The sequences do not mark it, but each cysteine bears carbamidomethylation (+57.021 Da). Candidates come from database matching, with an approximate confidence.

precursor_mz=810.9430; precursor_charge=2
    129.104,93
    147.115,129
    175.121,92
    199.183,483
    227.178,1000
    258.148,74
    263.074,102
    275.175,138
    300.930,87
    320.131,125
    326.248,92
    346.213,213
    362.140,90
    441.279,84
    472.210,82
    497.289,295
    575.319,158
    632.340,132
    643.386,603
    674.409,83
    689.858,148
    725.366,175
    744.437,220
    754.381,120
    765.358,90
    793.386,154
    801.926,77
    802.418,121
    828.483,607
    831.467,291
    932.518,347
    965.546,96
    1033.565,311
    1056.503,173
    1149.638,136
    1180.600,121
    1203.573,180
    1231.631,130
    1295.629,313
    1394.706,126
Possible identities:
  ILVDM[Oxidation]TTSTPSLAQK (prob. 99%)
Mods: oxidation on M5; Monoisotopic mass: 1619.8440 Da; Error: +16.9 ppm; Share of listed intensity explained: 61%; Bond coverage: 11 of 14; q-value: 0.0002; Protein match: NAD(P)-dependent oxidoreductase (RAK27_07420, A0AAW9K541); Residues: 92-106; Taxon: Carnobacterium maltaromaticum; Neutral mass: 1619.871 Da
Peak assignments:
y1-H2O 129.104
y1 147.115
a2 199.183
b2 227.178
y2-NH3 258.148
int DM[Oxidation] 263.074
y2 275.175
b3 326.248
y3 346.213
int VDM[Oxidation] 362.140
b4 441.279
y6 643.386
y7 744.437
y8 831.467
y9 932.518
y10 1033.565
y11 1180.600
y12-CH4SO 1231.631
y12 1295.629
y13 1394.706
Probable second peptide in the scan: TAM[Oxidation]VFGQMNEPPGAR, 2+, precursor 811.39. Ions: y1 175.121, b3 320.131, y5 497.289, y10 1056.503, y11 1203.573

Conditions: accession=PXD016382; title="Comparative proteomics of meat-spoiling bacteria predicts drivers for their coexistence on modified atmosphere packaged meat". Sample details: material: bacterial cells; medium: meat simulation medium; time: exponential growth phase. Enzymatic digestion was performed using trypsin. The instrument in this experiment was Q Exactive HF-X; ions were fragmented by HCD.